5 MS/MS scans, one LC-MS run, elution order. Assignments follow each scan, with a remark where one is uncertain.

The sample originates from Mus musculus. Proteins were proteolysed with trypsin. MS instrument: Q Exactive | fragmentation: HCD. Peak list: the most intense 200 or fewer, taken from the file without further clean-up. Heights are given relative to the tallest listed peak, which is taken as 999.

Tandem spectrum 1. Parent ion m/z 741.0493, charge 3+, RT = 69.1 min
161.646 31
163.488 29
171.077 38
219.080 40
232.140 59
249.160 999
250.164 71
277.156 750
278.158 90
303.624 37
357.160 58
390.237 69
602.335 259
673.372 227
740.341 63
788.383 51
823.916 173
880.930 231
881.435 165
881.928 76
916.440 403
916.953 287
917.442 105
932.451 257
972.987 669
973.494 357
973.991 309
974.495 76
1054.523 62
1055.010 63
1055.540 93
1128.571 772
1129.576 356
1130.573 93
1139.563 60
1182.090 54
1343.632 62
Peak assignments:
| m/z | ion |
|---|---|
| 602.335 | y5 |
| 673.372 | y6 +A |
| 788.383 | y7 +D |
| 932.451 | y9 +GS |
| 1128.571 | y11 +PV |
| 880.930 | y17^2 |
| 916.440 | y18^2 +A |
| 972.987 | y19^2 +L |
| 1054.523 | y20^2 +Y |
| 277.156 | b2 +IY |
| 390.237 | b3 +L |
| 249.160 | a2 |
| 357.160 | internal PC[+57.0215]V |
| 250.164 | a2 13C |
| 278.158 | b2 13C |
| 881.435 | y17^2 13C |
| 973.494 | y19^2 13C |
| 973.991 | y19^2 13C2 |
| 974.495 | y19^2 13C3 |
| 1129.576 | y11 13C |
| 1130.573 | y11 13C2 |
Candidate sequences:
1) IYLADTNSSKPVGSDAPC[+57.0215]VVK, very likely, 90%
Calculated monoisotopic mass: 2220.1096 Da | Precursor mass error: +7.4 ppm | Source protein: Serine/threonine-protein kinase VRK1 (Vrk1, Q80X41) | Protein positions: 51-71

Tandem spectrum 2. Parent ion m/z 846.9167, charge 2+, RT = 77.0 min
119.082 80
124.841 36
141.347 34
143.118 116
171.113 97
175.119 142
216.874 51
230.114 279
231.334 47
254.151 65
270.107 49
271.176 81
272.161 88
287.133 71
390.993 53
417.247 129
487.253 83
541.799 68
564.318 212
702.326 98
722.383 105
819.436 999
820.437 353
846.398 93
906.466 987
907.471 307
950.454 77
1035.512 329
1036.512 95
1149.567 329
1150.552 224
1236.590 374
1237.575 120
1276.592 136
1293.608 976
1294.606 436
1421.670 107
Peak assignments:
| m/z | ion |
|---|---|
| 175.119 | y1 +R |
| 417.247 | y3 +LE |
| 564.318 | y4 +F |
| 722.383 | y6 +SA |
| 819.436 | y7 +P |
| 906.466 | y8 +S |
| 1035.512 | y9 +E |
| 1149.567 | y10 +N |
| 1236.590 | y11 +S |
| 1293.608 | y12 +G |
| 1421.670 | y13 +Q |
| 171.113 | b2 +GI |
| 272.161 | b3 +T |
| 1276.592 | b13 |
| 287.133 | y2-17 |
| 702.326 | y13-18^2 |
| 254.151 | b3-18 |
| 143.118 | a2 |
| 230.114 | internal TQ |
| 820.437 | y7 13C |
| 907.471 | y8 13C |
| 1036.512 | y9 13C |
| 1294.606 | y12 13C |
Candidate sequences:
1) GITQGSNESPSAFLER, likely, 75%
2) other, long shot, 25%

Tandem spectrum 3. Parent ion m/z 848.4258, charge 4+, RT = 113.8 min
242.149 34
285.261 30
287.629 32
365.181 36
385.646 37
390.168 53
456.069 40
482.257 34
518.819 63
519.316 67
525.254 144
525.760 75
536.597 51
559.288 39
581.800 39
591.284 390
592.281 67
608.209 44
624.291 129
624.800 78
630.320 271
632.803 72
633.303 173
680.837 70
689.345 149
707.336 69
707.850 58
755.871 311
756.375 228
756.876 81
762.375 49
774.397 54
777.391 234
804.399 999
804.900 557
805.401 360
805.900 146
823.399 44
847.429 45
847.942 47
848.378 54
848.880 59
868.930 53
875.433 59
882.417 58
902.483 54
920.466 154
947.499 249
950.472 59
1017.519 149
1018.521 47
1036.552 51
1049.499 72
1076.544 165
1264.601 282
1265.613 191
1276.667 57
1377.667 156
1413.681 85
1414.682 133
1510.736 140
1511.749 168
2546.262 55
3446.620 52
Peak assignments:
| m/z | ion |
|---|---|
| 365.181 | y3 +MSK |
| 591.284 | y5 +PE |
| 1413.681 | y12 |
| 707.336 | y12^2 |
| 1510.736 | y13 +P |
| 755.871 | y13^2 |
| 804.399 | y14^2 +P |
| 536.597 | y14^3 |
| 774.397 | b8 |
| 875.433 | b9 +T |
| 1264.601 | b12 +PYE |
| 632.803 | b12^2 |
| 1377.667 | b13 +I |
| 689.345 | b13^2 |
| 2546.262 | b24 |
| 287.629 | y5-17^2 |
| 624.291 | b12-17^2 |
| 680.837 | b13-17^2 |
| 390.168 | internal PYE |
| 633.303 | b12^2 13C |
| 756.375 | y13^2 13C |
| 756.876 | y13^2 13C2 |
| 804.900 | y14^2 13C |
| 805.401 | y14^2 13C2 |
| 805.900 | y14^2 13C3 |
| 1265.613 | b12 13C |
| 1414.682 | y12 13C |
| 1511.749 | y13 13C |
Candidate sequences:
1) NTPGPHGLTPYEILYGAPPPLVNFHDPEMSK with an M+2 precursor, very likely, 90%
Calculated monoisotopic mass: 3387.6598 Da

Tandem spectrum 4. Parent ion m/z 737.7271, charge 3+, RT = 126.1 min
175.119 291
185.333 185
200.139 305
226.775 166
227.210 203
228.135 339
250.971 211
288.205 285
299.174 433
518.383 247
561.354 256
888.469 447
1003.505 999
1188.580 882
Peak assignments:
| m/z | ion |
|---|---|
| 175.119 | y1 +R |
| 288.205 | y2 +L |
| 888.469 | y7 |
| 1003.505 | y8 +D |
| 1188.580 | y10 +GQ |
| 228.135 | b2 +NL |
| 299.174 | b3 +A |
| 200.139 | a2 |
Candidate sequences:
1) NLALAGDILAAGQDAQC[+57.0215]QLLR, very likely, 90%
Calculated monoisotopic mass: 2210.1478 Da | Precursor mass error: +5.3 ppm | Source protein: Guanine nucleotide-exchange factor SEC12 (Preb, Q9WUQ2) | Protein positions: 74-94

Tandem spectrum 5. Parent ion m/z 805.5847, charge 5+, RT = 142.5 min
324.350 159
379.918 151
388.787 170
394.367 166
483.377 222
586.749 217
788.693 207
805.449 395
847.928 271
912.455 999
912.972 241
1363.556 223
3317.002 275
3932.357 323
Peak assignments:
| m/z | ion |
|---|---|
| 847.928 | y15^2 |
| 912.455 | y16^2 +E |
Candidate sequences:
1) DLGMMIHEQGDMIDSIEANVESAEVHVQQANQQLSR with an M+1 precursor, toss-up, 55%
2) other, toss-up, 45%